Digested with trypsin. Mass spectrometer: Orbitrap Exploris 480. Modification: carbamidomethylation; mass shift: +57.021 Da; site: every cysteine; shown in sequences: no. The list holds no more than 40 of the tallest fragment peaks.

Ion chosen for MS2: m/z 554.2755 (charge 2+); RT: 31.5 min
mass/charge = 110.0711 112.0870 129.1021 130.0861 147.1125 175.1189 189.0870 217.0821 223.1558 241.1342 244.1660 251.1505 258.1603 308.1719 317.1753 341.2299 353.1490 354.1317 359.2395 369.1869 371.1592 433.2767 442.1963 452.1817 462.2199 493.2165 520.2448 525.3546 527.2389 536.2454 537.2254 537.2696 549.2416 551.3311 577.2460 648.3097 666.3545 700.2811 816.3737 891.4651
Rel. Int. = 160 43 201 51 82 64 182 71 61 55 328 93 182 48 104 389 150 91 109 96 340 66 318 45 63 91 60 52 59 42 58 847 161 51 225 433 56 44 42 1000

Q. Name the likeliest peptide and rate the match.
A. SEPQDHAVPK - 99%

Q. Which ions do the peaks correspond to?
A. 891.4651 -> y8; 648.3097 -> int(PQDHAV); 244.1660 -> y2; 442.1963 -> b4; 129.1021 -> y1-H2O; 189.0870 -> a2; 549.2416 -> int(PQDHA); 110.0711 -> imm H; 147.1125 -> y1; 217.0821 -> b2; 666.3545 -> y6; 551.3311 -> y5; 130.0861 -> y1-NH3; 308.1719 -> int(HAV)

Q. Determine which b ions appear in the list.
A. b2 and b4.